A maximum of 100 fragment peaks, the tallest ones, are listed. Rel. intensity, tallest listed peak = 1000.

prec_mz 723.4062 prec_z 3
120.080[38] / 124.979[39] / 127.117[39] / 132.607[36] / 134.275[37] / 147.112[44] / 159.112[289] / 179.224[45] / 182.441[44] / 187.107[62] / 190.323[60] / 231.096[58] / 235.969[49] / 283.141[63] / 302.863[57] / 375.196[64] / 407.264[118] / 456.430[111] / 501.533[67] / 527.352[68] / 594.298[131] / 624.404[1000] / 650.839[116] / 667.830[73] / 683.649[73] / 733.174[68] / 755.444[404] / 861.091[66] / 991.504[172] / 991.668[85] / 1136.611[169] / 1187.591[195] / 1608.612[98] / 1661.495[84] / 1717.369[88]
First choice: EELNKPAYLEILMPPLVAK
Posterior probability: 0.90
Mods: none
Chemical formula: C101H166N22O28S
Precursor error: +0.2 ppm
Intensity explained: 58%
Bonds covered: 7 of 18
Fragment ions:
- y1, 147.112
- y3++, 159.112
- y5, 527.352
- y6, 624.404
- y7, 755.444
- b10, 1187.591
- b10++, 594.298
- b11++, 650.839
- a2, 231.096
- int(PPLV), 407.264

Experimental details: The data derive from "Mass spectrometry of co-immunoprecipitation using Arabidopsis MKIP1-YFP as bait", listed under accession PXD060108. Derived from Arabidopsis thaliana. The sample: strain: Col-0; extract: anti-YFP co-immunoprecipitate. Proteolysis: trypsin. Mass spectrometer used: Q Exactive. Note that fragments of known charge are reported as if singly charged.